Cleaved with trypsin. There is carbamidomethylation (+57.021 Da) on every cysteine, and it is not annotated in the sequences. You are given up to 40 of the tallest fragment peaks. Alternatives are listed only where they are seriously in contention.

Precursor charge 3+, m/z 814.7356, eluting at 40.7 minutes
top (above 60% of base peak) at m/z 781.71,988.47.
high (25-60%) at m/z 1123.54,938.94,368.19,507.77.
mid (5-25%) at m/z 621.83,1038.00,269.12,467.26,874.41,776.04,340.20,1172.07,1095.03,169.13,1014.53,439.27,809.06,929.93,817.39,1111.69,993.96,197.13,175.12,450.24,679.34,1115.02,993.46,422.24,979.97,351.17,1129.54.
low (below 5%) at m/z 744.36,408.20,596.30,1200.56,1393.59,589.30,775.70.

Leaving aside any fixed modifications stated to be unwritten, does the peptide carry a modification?
None.

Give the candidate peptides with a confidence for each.
VPGNVVENFEDIDKAPEERER, 99%

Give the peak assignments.
* 169.13 = a2
* 175.12 = y1
* 197.13 = b2
* 269.12 = internal-PGN
* 340.20 = a4
* 351.17 = b4-NH3
* 368.19 = b4
* 408.20 = y6(2+)
* 439.27 = a5
* 450.24 = b5-NH3
* 467.26 = b5
* 507.77 = y8(2+)
* 589.30 = y4
* 596.30 = internal-PGNVVE
* 621.83 = y10(2+)
* 679.34 = y11(2+)
* 781.71 = y20(3+)
* 809.06 = p-NH3(3+)
* 817.39 = y13(2+)
* 874.41 = y14(2+)
* 929.93 = y15-H2O(2+)
* 938.94 = y15(2+)
* 979.97 = y16-NH3(2+)
* 988.47 = y16(2+)
* 1014.53 = y8
* 1038.00 = y17(2+)
* 1095.03 = y18(2+)
* 1115.02 = y19-NH3(2+)
* 1123.54 = y19(2+)
* 1172.07 = y20(2+)
* 1200.56 = b11